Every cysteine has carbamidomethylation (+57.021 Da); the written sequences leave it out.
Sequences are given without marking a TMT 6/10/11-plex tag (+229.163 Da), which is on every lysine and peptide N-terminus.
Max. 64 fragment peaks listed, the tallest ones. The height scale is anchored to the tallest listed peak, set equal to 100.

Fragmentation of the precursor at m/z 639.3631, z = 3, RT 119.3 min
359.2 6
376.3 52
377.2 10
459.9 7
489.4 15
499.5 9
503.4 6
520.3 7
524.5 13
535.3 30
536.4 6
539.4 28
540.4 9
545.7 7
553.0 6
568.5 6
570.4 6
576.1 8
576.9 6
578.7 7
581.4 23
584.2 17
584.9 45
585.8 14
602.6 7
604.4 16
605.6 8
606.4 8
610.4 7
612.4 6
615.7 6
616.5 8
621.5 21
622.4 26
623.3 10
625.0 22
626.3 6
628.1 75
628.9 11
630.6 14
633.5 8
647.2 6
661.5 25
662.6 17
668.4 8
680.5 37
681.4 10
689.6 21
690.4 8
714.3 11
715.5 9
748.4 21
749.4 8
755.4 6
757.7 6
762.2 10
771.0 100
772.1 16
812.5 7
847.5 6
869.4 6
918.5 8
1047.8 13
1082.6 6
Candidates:
  GPSLQ(deam)GDLAVSGDIK (confidence 0.95)
Molecular formula: C78[13C]8H144N18[15N]2O28; Calculated monoisotopic mass: 1915.0668 Da; Precursor error: +0.3 ppm; Share of listed intensity explained: 47%; Bond coverage: 8 of 14; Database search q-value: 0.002; Protein's organism: Homo sapiens; Precursor neutral mass: 1915.067 Da
Fragment assignments:
359.2 6 y1-NH3+
376.3 52 y1+
377.2 10 y1+ 13C
459.9 7 y7++
489.4 15 y2+
499.5 9 none
503.4 6 none
520.3 7 none
524.5 13 none
535.3 30 b9++
536.4 6 none
539.4 28 none
540.4 9 none
545.7 7 none
553.0 6 none
568.5 6 none
570.4 6 none
576.1 8 b10-H2O++
576.9 6 none
578.7 7 none
581.4 23 none
584.2 17 none
584.9 45 b10++
585.8 14 none
602.6 7 y10++
604.4 16 y3+
605.6 8 none
606.4 8 none
610.4 7 none
612.4 6 none
615.7 6 none
616.5 8 none
621.5 21 none
622.4 26 none
623.3 10 none
625.0 22 none
626.3 6 none
628.1 75 b11++
628.9 11 none
630.6 14 none
633.5 8 p-H2O+++
647.2 6 none
661.5 25 y4+
662.6 17 none
668.4 8 none
680.5 37 none
681.4 10 none
689.6 21 none
690.4 8 none
714.3 11 b13++
715.5 9 none
748.4 21 y5+
749.4 8 y5+ 13C
755.4 6 none
757.7 6 none
762.2 10 none
771.0 100 b14++
772.1 16 none
812.5 7 none
847.5 6 y6+
869.4 6 none
918.5 8 y7+
1047.8 13 none
1082.6 6 none

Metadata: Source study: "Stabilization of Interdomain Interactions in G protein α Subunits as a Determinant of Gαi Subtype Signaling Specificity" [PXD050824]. Organism of origin: Homo sapiens. Protein cleavage by trypsin. The spectra come from Orbitrap Fusion, and fragmentation was by CID. Fragment masses are of low resolution, good to about 0.5 m/z.